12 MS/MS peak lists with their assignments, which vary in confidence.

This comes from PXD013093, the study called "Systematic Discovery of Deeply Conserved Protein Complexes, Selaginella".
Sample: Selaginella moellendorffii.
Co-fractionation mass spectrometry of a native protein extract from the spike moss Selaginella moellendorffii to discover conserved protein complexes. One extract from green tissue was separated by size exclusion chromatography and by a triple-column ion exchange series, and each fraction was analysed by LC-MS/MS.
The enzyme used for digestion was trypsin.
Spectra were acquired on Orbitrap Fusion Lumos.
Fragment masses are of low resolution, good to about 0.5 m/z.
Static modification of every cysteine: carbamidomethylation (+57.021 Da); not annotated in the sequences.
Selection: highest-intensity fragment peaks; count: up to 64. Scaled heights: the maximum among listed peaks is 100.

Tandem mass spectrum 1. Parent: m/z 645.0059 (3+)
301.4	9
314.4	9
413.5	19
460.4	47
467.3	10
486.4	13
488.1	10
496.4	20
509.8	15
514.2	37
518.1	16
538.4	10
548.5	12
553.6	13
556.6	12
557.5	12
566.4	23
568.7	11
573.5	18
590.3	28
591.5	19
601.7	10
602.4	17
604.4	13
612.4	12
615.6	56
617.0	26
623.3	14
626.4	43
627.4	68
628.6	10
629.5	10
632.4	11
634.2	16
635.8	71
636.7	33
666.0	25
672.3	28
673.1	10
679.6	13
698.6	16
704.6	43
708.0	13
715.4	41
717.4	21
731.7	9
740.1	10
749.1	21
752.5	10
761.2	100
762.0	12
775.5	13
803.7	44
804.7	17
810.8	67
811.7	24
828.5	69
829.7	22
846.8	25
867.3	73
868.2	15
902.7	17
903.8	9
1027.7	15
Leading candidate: unidentified

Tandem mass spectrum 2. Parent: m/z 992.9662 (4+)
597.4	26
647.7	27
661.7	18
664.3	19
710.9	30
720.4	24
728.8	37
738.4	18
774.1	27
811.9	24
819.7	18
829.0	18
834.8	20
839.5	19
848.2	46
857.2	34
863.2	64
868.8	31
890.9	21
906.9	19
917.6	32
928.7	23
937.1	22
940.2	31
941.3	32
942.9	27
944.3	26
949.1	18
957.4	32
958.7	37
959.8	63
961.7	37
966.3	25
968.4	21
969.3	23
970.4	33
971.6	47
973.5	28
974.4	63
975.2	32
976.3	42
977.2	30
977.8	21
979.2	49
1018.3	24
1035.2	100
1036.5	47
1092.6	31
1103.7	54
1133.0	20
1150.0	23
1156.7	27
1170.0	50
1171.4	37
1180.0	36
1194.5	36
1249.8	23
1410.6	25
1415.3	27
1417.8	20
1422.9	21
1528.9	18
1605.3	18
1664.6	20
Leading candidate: unknown

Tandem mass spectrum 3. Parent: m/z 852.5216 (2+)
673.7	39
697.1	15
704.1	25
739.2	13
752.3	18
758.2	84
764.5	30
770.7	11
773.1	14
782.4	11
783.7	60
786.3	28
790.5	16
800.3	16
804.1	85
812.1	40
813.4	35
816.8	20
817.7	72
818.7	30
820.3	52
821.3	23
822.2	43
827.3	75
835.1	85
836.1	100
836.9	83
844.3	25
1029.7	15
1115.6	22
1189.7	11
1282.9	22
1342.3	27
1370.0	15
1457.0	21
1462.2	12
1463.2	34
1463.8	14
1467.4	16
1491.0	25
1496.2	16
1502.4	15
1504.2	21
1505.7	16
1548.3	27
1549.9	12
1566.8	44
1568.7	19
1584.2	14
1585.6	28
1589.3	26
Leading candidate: no reliable match

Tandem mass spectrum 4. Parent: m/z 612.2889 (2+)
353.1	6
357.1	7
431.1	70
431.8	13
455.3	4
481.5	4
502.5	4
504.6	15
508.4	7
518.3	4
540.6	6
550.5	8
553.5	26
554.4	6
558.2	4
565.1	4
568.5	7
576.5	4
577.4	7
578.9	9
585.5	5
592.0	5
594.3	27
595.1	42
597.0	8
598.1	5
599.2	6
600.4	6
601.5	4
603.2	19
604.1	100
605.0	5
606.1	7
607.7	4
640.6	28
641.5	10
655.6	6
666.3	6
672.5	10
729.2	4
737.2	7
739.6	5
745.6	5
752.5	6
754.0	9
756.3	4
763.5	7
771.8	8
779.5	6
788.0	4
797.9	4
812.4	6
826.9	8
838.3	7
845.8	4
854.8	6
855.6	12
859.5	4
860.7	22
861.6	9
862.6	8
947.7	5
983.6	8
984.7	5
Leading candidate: ESFPPSAGEFR (confidence 55%)
Fragment assignments: y(8)++ = 431.1; y(9)++ = 504.6; y(4) = 508.4; b(5) = 558.2; precursor-H2O++ = 603.2; precursor-NH3++ = 604.1; y(6) = 666.3; y(7) = 763.5; y(8) = 860.7; y(8) 13C = 861.6

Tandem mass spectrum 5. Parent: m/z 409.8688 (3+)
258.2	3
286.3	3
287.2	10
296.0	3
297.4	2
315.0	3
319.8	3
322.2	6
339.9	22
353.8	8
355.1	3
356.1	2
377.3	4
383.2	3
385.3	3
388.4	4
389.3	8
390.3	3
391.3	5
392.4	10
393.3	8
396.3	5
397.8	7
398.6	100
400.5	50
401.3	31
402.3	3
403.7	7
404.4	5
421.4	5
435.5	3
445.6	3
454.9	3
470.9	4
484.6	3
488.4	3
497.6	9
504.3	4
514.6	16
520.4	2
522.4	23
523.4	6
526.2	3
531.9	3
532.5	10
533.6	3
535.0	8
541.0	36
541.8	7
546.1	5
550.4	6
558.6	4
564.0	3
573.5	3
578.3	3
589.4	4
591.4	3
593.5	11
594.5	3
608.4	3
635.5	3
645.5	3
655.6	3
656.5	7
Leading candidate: FSKDDIEM(+15.99)VK (confidence 25%)
Fragment assignments: y(8)++ = 497.6; y(4) = 522.4; y(4) 13C = 523.4; y(9)++ = 541.0; b(5) = 593.5; b(5) 13C = 594.5; y(5) = 635.5

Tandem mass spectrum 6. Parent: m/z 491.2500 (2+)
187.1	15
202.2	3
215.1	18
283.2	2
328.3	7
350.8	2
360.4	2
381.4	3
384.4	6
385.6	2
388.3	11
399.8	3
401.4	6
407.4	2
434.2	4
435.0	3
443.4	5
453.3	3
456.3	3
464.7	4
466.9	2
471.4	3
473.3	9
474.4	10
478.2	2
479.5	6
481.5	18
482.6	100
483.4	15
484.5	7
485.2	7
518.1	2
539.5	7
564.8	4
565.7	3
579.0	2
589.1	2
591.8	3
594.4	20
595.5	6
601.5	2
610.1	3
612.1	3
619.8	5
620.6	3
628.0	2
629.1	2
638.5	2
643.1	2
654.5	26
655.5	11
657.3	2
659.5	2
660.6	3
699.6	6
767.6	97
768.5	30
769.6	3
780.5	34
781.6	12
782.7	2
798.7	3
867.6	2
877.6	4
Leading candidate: DVLDGTSFK (confidence 65%)
Fragment assignments: a(2) = 187.1; b(2) = 215.1; b(3) = 328.3; y(3) = 381.4; b(4) = 443.4; y(5) = 539.5; b(6) = 601.5; y(6) = 654.5; y(6) 13C = 655.5; y(7) = 767.6; y(7) 13C = 768.5

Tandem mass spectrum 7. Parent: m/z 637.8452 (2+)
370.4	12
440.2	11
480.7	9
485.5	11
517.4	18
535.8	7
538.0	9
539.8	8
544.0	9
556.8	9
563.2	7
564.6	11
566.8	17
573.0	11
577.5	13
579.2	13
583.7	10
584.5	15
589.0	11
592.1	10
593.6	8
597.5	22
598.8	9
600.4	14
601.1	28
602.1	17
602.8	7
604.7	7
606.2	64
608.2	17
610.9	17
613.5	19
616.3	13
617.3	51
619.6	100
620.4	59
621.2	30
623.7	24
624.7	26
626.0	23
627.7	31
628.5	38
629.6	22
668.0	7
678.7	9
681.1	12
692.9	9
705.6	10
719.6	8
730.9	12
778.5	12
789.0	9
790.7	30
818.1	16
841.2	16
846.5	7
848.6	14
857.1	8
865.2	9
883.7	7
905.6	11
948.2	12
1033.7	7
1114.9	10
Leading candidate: no peptide assigned

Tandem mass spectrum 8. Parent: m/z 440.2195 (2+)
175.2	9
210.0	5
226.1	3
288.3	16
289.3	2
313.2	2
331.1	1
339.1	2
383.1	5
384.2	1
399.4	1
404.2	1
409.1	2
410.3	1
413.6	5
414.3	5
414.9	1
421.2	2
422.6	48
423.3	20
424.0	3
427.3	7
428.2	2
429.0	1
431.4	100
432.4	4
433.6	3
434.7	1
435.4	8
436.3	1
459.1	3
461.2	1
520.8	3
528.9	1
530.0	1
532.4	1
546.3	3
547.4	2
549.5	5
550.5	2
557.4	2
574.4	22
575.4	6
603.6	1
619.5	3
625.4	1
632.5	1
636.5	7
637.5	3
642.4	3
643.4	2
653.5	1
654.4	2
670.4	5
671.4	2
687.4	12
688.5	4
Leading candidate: ENSNFLR (confidence 90%)
Fragment assignments: y(1) = 175.2; b(2)-H2O = 226.1; y(2) = 288.3; b(3)-H2O = 313.2; b(4)-H2O = 427.3; precursor-H2O++ = 431.4; y(3) = 435.4; y(3) 13C = 436.3; y(4) = 549.5; y(4) 13C = 550.5; b(5)-H2O = 574.4; y(5)-NH3 = 619.5; y(5) = 636.5; y(5) 13C = 637.5; b(6)-H2O = 687.4

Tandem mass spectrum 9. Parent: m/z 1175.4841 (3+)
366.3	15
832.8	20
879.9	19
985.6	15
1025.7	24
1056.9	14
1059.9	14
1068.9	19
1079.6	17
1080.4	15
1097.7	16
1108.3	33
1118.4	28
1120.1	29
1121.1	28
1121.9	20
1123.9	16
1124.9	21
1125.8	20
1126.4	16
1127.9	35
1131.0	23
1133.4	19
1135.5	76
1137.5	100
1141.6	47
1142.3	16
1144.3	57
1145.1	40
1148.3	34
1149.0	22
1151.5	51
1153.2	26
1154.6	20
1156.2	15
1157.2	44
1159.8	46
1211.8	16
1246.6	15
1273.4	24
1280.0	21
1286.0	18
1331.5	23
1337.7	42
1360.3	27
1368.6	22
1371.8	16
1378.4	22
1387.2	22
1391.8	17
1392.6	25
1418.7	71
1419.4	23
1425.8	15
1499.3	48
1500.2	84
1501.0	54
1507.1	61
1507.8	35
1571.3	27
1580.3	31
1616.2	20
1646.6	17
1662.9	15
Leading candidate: unidentified

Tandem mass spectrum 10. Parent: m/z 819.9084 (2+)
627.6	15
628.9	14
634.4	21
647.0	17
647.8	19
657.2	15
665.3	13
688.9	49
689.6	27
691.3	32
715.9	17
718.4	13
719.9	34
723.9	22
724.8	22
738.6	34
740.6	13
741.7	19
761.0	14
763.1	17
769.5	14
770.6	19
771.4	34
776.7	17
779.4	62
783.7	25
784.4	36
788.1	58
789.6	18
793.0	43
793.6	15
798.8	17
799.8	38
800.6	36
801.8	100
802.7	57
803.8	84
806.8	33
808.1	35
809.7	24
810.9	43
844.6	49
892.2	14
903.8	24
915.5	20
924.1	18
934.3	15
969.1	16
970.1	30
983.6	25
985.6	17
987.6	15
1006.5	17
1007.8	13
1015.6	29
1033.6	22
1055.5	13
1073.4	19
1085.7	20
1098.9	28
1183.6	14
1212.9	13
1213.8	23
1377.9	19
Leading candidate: VYYDEYSSFKPLK (confidence 65%)
Fragment assignments: y(6) = 719.9; y(12)++ = 770.6; y(7) = 806.8; precursor-H2O++ = 810.9; b(8) = 1007.8; y(9) = 1098.9; y(10) = 1213.8

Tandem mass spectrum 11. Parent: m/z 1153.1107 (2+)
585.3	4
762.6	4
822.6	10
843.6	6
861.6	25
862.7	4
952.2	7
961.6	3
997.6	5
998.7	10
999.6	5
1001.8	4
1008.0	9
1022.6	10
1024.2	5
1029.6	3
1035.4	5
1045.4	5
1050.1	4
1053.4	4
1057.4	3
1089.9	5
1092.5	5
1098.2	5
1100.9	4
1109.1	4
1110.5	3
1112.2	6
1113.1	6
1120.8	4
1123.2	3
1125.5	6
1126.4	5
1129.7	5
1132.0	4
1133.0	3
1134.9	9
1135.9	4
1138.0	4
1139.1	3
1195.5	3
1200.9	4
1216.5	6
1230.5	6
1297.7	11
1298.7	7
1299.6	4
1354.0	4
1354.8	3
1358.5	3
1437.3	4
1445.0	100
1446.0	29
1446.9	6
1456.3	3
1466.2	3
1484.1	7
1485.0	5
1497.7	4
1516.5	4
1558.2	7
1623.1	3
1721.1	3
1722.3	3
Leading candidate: EVEVGAYLPPVESLPGFVQFK (confidence 45%)
Fragment assignments: b(6) = 585.3; y(7) = 822.6; b(8)-H2O = 843.6; b(8) = 861.6; b(8) 13C = 862.7; y(9) = 1022.6; y(10)-NH3 = 1134.9; y(10)-NH3 13C = 1135.9; y(13) = 1445.0; y(13) 13C = 1446.0; b(14) = 1484.1; b(14) 13C = 1485.0; y(14) = 1558.2; y(15) = 1721.1; y(15) 13C = 1722.3

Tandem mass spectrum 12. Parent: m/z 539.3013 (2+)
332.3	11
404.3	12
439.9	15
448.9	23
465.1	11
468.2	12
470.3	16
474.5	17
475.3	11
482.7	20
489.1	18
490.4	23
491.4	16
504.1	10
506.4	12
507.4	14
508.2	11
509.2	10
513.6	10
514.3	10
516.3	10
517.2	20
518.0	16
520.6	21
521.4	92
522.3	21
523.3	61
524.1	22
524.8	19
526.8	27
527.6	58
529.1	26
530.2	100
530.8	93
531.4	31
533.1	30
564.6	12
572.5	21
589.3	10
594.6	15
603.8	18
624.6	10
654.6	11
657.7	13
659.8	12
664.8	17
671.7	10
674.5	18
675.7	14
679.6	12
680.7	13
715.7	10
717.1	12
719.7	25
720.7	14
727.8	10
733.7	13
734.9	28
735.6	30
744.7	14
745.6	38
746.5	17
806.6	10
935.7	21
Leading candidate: no peptide assigned